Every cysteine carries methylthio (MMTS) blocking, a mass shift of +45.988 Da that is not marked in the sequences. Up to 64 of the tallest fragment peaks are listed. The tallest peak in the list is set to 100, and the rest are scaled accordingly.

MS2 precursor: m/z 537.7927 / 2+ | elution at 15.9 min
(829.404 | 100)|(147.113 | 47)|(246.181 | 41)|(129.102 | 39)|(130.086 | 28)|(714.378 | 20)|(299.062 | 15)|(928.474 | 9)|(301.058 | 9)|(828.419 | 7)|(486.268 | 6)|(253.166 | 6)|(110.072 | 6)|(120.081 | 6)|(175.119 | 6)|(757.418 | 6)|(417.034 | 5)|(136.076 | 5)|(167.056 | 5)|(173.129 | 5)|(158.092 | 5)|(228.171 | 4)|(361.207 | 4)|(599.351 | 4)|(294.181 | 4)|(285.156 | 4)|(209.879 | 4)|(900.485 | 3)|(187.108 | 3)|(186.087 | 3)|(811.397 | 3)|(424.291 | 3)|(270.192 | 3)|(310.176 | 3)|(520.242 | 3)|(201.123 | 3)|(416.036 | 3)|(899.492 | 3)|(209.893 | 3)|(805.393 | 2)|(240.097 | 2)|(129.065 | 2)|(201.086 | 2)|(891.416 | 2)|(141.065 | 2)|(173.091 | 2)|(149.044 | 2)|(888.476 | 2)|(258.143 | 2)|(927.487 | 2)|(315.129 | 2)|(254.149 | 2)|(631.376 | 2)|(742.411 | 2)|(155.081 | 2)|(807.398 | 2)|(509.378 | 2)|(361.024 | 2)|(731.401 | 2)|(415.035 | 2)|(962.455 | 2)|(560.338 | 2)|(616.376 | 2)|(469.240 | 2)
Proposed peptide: LRSEIDN(deam)VK (99%)
Modified residues: deamidation on N7 | Chemical formula: C45H79N13O17 | Monoisotopic mass: 1073.5717 Da | Bond coverage: 6 of 8 | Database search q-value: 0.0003 | Protein: Keratin, type II cytoskeletal 1 (KRT1, P04264) | Protein's organism: Homo sapiens | Observed mass: 1073.571 Da | Stretches of unproven order: L1-R2, S3-E4
Interpreted peaks:
(829.404 | 100) b7|(147.113 | 47) y1|(246.181 | 41) y2|(129.102 | 39) y1-H2O|(130.086 | 28) y1-NH3|(714.378 | 20) b6|(299.062 | 15) ?|(928.474 | 9) b8|(301.058 | 9) ?|(828.419 | 7) ?|(486.268 | 6) b4|(253.166 | 6) b2-NH3|(110.072 | 6) ?|(120.081 | 6) ?|(175.119 | 6) ?|(757.418 | 6) ?|(417.034 | 5) ?|(136.076 | 5) ?|(167.056 | 5) ?|(173.129 | 5) ?|(158.092 | 5) ?|(228.171 | 4) y2-H2O|(361.207 | 4) y3|(599.351 | 4) b5|(294.181 | 4) ?|(285.156 | 4) ?|(209.879 | 4) ?|(900.485 | 3) ?|(187.108 | 3) ?|(186.087 | 3) ?|(811.397 | 3) b7-H2O|(424.291 | 3) ?|(270.192 | 3) b2|(310.176 | 3) ?|(520.242 | 3) ?|(201.123 | 3) ?|(416.036 | 3) ?|(899.492 | 3) ?|(209.893 | 3) ?|(805.393 | 2) y7|(240.097 | 2) ?|(129.065 | 2) ?|(201.086 | 2) ?|(891.416 | 2) ?|(141.065 | 2) ?|(173.091 | 2) ?|(149.044 | 2) ?|(888.476 | 2) ?|(258.143 | 2) ?|(927.487 | 2) ?|(315.129 | 2) ?|(254.149 | 2) ?|(631.376 | 2) ?|(742.411 | 2) ?|(155.081 | 2) ?|(807.398 | 2) ?|(509.378 | 2) ?|(361.024 | 2) ?|(731.401 | 2) ?|(415.035 | 2) ?|(962.455 | 2) ?|(560.338 | 2) ?|(616.376 | 2) ?|(469.240 | 2) b4-NH3

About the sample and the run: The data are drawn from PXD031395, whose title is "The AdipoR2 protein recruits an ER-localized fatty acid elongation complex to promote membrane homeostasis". The study covers Caenorhabditis elegans and Homo sapiens. Experimental condition: strain: HEK293; material: cells; genotype: HA::AdipoR2 stable expression; extract: anti-HA immunoprecipitate; method: Q Exactive HF, HCD. Cleavage enzyme: trypsin. Fragment ions were generated by HCD.